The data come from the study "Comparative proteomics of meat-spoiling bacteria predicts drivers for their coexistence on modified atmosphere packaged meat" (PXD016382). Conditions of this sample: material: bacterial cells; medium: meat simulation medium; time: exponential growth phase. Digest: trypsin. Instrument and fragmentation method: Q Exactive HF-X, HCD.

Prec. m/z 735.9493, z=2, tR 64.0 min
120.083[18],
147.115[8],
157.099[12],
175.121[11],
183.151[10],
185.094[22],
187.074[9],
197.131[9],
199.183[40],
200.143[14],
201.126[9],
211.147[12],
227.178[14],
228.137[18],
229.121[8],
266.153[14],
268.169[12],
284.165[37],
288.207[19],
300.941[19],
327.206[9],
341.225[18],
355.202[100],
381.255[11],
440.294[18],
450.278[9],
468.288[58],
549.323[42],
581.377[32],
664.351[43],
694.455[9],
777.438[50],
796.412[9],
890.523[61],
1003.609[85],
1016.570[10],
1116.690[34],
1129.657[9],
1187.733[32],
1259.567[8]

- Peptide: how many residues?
  14 residues long.

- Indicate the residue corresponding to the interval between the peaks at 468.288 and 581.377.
  A gap of 113.089 fits leucine or isoleucine (L/I), residue mass 113.084.

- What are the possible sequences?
  #1 SPVAIIILDGFGLR, probability 0.99

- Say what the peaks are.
  120.083 immonium F, 157.099 a2, 175.121 y1, 185.094 b2, 197.131 internal PV, 199.183 internal II-CO, 201.126 internal LD-CO, 227.178 internal II, 229.121 internal LD, 266.153 b3-H2O, 268.169 internal PVA, 284.165 b3, 288.207 y2, 327.206 a4, 355.202 b4, 381.255 internal PVAI, 440.294 a5, 450.278 b5-H2O, 468.288 b5, 549.323 y5, 581.377 b6, 664.351 y6, 694.455 b7, 777.438 y7, 890.523 y8, 1003.609 y9, 1116.690 y10, 1187.733 y11

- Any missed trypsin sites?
  Missed sites: 0.

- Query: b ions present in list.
  b2, b3, b4, b5, b6 and b7.

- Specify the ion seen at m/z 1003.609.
  m/z 1003.609 is identified as y9, representing the last 9 residues (IILDGFGLR), charge 1+.

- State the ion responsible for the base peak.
  Peak at m/z 355.202, assigned b4: the first 4 residues (SPVA), charge 1+.